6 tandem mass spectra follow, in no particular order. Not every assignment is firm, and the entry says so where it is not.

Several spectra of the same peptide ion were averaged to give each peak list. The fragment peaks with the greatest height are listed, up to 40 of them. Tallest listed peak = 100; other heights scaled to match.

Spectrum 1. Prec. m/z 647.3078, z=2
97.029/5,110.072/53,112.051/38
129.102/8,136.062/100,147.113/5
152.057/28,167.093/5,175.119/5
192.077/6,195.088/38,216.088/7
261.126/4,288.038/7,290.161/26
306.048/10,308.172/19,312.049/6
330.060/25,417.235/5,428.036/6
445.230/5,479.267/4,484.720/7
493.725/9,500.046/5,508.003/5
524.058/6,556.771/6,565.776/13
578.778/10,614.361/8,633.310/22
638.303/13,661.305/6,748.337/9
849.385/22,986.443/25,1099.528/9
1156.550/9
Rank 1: HGLHTDASHRY (prob. 0.99)
Calculated monoisotopic mass: 1292.6010 Da
Fragment assignments:
633.310	y5
748.337	y6
849.385	y7
986.443	y8
493.725	y8++
1099.528	y9
1156.550	y10
578.778	y10++
195.088	b2
308.172	b3
445.230	b4
661.305	b6
556.771	b10++
484.720	y8-H2O++
290.161	b3-H2O
167.093	a2
417.235	a4
638.303	p-H2O++
110.072	imm. H

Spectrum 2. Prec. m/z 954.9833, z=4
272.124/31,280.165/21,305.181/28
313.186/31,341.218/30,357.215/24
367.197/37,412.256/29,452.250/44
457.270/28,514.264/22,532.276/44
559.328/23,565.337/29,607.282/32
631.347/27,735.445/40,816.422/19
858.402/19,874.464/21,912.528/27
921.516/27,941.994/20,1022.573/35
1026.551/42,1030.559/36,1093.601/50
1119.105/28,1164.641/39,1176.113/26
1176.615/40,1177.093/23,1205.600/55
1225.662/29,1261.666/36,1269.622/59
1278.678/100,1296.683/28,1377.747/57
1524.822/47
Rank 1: GLDVFEQEPLSVDSPLLSMAN[Deamidated]VVAVPHIGSATHETR (prob. 0.60)
Fragment assignments:
858.402	y8
1205.600	y11
532.276	b5
1093.601	y21-H2O++
367.197	b4-H2O
514.264	b5-H2O
1296.683	b12-H2O

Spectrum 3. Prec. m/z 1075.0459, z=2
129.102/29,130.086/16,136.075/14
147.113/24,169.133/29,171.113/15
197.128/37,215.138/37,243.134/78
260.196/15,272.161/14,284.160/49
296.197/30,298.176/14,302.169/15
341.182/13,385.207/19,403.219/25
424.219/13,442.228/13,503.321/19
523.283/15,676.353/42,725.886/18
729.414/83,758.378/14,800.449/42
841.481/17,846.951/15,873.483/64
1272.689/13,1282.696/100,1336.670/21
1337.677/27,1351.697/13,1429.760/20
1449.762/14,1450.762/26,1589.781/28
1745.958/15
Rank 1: GLTSTVC[Carbamidomethyl]FPTGN[Deamidated]IAPEGSVIK (prob. 0.90)
Calculated monoisotopic mass: 2148.0773 Da
Fragment assignments:
147.113	y1
260.196	y2
503.321	y5
729.414	y7
800.449	y8
171.113	b2
272.161	b3
129.102	y1-H2O
130.086	y1-NH3
341.182	b4-H2O
442.228	b5-H2O
284.160	int(LTS-H2O)
302.169	int(LTS)
403.219	int(LTST)

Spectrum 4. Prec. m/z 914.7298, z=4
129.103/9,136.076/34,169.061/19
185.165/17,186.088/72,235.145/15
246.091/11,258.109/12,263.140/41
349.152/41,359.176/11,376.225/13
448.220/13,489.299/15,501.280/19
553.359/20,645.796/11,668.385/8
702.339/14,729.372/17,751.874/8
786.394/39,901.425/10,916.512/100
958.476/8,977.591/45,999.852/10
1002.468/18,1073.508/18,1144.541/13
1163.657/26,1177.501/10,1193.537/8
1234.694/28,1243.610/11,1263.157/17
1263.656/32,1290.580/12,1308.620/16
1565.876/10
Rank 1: GQYVLVVDGSIPLKDNGIYC[Carbamidomethyl]MVAGEPIVDHIRK (prob. 0.90)
Calculated monoisotopic mass: 3654.8902 Da
Fragment assignments:
553.359	y4
668.385	y5
977.591	y8
489.299	y8++
1163.657	y10
1234.694	y11
1263.157	y22++
186.088	b2
349.152	b3
448.220	b4
129.103	y1-H2O
169.061	b2-NH3
258.109	int(AGE)
359.176	int(MVAG)
376.225	int(YVL)
136.076	imm. Y
1263.656	y22++ iso1

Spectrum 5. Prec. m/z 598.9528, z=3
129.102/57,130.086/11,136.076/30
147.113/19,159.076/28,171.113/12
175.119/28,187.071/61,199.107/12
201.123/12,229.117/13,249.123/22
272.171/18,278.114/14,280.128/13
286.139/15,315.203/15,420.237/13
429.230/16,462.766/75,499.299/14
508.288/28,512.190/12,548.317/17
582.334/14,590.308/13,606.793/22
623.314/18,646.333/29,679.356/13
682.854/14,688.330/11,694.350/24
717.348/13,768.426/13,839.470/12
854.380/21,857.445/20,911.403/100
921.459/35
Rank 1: HADGMPEININETTPR (prob. 0.90)
Calculated monoisotopic mass: 1793.8366 Da
Fragment assignments:
175.119	y1
272.171	y2
717.348	y6
512.190	b5
229.117	y4-NH3++

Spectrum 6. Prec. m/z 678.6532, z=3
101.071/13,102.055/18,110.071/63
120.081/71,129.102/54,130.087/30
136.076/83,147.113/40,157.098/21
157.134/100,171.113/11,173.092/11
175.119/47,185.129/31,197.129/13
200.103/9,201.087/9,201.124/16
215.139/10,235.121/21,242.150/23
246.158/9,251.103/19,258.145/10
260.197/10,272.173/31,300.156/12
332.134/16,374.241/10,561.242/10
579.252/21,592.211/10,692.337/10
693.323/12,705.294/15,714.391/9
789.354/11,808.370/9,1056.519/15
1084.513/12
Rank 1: HPDTQLN[Deamidated]YAN[Deamidated]EFDLNIK (prob. 0.80); alternatively HPDTQLN[Deamidated]YANEFDLN[Deamidated]IK (prob. 0.05)
Same sequence; the site is what is uncertain.
Fragment assignments (first sequence):
147.113	y1
260.197	y2
374.241	y3
235.121	b2
579.252	b5
692.337	b6
129.102	y1-H2O
130.087	y1-NH3
332.134	b3-H2O
561.242	b5-H2O
789.354	b7-H2O
242.150	int(QL)
101.071	imm. Q
102.055	imm. E
110.071	imm. H
120.081	imm. F
136.076	imm. Y

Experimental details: The sample material stems from Escherichia coli. Frag. method: HCD.